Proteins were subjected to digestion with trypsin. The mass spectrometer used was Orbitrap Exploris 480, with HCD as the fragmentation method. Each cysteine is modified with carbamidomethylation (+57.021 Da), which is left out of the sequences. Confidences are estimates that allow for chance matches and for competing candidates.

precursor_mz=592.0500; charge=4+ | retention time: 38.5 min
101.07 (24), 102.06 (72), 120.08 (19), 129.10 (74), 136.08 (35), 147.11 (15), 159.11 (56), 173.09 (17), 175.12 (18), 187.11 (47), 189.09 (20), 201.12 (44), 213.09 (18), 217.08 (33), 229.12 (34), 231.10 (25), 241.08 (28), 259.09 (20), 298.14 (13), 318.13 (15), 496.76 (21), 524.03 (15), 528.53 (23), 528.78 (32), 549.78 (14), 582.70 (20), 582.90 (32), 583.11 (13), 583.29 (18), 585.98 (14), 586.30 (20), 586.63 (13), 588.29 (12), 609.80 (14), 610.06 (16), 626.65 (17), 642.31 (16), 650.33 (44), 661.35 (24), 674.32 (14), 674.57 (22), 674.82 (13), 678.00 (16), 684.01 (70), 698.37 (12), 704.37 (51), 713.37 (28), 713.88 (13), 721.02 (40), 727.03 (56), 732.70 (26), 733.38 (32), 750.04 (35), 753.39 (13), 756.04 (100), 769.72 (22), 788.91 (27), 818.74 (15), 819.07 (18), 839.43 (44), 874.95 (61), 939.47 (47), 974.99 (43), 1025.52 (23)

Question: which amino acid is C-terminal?
That is lysine (K).

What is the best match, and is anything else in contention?
VSETAEATANKAAEMKEATREK
Probability correct: 99%

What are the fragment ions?
y21^3 756.04
y1-H2O 129.10
immonium E 102.06
y19^3 684.01
y16^2 874.95
a2 159.11
y20^3 727.03
b2 187.11
y17^2 939.47
y15^2 839.43
y18^3 650.33
y18^2 974.99
internal-SE 217.08
y6 733.38
y14^2 788.91
internal-ET 231.10
y19^2 1025.52
y8^2 496.76
internal-SE-CO 189.09
internal-ET-H2O 213.09
internal-TA 173.09
y17^3 626.65
y1 147.11
internal-SET 318.13
b3-H2O 298.14
y13^2 753.39
y10-NH3^2 588.29

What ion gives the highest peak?
The ion at m/z 756.04 is y21^3, corresponding to the last 21 residues (SETAEATANKAAEMKEATREK), charge 3+.